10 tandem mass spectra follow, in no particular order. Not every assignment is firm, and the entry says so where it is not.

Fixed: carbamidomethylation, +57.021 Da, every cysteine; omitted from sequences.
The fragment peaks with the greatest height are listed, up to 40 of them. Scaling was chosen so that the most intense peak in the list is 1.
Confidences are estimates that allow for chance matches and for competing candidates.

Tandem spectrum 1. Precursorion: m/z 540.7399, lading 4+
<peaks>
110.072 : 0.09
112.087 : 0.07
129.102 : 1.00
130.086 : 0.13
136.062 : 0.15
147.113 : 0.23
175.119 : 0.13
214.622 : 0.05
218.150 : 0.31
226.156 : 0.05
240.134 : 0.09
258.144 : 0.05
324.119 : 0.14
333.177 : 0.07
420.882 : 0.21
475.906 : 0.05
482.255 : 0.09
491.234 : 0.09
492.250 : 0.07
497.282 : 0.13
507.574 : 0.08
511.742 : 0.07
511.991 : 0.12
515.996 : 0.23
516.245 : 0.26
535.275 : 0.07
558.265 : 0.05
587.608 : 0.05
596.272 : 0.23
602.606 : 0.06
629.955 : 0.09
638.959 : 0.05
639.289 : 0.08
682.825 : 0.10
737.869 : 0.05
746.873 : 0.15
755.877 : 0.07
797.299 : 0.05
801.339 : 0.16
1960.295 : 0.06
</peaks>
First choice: no reliable match

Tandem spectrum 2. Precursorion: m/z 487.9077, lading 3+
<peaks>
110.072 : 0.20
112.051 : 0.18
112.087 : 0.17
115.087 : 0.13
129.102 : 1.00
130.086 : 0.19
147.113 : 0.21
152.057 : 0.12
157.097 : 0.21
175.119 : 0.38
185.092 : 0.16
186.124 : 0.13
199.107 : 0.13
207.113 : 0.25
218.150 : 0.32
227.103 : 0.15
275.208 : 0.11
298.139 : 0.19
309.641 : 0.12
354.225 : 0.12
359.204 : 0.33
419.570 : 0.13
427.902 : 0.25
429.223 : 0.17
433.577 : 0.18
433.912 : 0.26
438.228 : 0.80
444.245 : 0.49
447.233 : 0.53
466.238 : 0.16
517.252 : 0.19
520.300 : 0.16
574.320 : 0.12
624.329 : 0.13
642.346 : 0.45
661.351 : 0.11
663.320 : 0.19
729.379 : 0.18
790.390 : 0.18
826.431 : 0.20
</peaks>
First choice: KRS(+79.97)PSPSPTPEAK
Assignment confidence: 65%
Other contenders: KRSPS(+79.97)PSPTPEAK (prob. 30%)
The peaks do not settle the modification site.
Fragment annotation (top candidate): Imm-R-NH3 112.087, y1-H2O 129.102, y1-NH3 130.086, y1 147.113, y2 218.150, internal-PEA 298.139, b5-H2O++ 309.641, b3-H3PO4 354.225, y4 444.245, y6-H2O 624.329, y6 642.346, y7 729.379, y8 826.431

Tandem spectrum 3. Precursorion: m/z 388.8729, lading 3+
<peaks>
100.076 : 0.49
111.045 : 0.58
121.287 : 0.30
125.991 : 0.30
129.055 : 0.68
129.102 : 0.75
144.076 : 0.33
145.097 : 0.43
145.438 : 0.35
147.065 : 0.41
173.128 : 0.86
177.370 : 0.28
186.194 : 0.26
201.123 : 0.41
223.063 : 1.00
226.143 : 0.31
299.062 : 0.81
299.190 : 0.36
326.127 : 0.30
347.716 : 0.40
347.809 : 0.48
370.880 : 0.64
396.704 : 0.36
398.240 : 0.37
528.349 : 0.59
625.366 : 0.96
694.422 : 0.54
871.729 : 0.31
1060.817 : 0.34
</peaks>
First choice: not identified

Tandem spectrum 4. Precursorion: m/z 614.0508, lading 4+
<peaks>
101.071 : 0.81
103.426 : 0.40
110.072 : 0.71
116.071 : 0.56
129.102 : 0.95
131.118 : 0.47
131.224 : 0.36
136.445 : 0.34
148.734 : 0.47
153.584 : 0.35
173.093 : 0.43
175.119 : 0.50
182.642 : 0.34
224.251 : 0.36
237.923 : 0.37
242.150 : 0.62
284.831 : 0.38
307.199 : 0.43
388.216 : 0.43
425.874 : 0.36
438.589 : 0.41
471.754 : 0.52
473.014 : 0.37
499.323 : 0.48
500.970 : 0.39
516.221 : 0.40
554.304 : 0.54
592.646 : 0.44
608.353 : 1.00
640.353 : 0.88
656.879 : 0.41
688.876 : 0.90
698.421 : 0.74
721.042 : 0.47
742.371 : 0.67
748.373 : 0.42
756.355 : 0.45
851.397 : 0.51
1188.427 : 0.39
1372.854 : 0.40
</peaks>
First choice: not identified

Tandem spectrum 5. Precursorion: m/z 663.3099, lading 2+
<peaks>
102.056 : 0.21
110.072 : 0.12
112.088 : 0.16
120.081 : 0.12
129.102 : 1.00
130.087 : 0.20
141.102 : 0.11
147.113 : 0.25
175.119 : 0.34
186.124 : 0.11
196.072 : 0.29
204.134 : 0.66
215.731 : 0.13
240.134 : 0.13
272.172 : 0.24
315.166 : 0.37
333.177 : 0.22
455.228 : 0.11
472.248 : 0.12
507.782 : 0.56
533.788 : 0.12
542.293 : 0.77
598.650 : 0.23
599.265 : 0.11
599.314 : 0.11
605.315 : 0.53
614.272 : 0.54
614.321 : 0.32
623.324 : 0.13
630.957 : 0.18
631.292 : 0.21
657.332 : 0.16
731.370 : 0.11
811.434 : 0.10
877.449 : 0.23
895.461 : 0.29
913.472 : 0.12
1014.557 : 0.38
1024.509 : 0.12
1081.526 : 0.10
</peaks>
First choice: unassigned

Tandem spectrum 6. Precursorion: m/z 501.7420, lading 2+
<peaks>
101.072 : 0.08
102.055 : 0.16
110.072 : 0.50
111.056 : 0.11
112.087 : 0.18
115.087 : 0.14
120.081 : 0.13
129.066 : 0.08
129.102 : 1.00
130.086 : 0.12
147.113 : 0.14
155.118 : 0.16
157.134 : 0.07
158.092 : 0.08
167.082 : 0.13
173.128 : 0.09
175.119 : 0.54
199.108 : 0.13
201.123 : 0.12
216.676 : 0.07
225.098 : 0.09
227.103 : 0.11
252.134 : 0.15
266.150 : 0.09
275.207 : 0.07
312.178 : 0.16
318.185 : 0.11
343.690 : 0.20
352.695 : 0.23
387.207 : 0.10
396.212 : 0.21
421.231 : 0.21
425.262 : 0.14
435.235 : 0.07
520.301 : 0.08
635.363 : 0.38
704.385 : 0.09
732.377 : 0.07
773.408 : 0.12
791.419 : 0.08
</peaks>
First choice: no confident match

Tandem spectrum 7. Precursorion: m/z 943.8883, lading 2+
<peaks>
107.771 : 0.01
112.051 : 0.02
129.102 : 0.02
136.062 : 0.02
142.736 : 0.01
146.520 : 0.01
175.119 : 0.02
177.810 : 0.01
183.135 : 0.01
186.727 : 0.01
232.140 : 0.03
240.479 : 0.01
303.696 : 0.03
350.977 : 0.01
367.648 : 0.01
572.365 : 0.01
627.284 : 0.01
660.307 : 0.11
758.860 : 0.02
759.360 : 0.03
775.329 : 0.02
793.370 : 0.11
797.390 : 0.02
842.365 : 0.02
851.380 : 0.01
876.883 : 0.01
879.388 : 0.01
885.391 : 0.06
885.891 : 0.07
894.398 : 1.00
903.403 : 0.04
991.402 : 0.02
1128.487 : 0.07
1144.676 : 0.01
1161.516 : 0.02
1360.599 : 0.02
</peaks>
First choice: unassigned

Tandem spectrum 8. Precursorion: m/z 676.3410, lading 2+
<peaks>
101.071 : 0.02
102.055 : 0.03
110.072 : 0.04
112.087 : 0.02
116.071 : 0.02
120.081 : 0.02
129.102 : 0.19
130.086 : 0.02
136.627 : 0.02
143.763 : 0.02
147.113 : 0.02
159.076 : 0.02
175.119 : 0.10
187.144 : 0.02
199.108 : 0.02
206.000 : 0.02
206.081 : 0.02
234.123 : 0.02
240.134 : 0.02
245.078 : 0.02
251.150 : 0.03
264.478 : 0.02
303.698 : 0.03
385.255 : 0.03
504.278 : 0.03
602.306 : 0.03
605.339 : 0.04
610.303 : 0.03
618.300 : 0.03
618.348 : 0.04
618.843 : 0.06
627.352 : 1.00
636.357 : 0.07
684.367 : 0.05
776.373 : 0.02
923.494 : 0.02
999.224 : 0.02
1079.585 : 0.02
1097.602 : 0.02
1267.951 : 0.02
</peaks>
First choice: no confident match

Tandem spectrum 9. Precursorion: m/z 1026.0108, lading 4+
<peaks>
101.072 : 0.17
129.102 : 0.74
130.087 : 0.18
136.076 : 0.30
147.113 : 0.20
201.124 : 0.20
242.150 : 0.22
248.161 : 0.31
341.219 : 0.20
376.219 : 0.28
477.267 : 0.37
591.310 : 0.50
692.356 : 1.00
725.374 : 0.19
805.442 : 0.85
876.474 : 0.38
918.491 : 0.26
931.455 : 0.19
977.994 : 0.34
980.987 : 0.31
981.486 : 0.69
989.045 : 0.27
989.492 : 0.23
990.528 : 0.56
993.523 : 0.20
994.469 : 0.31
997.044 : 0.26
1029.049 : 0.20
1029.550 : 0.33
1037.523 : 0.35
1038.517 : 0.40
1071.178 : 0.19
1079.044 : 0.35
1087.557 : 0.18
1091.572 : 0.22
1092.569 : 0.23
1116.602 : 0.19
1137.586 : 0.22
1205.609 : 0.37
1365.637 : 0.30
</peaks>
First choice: none found

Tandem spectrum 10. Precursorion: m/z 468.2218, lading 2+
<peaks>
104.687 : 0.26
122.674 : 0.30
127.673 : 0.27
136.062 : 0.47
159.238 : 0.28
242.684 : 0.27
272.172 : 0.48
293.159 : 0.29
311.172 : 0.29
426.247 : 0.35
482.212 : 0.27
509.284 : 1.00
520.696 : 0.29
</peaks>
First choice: unidentified

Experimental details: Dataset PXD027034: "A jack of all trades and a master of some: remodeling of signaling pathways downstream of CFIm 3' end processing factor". Organism of origin: Homo sapiens. Data were collected on Q Exactive HF.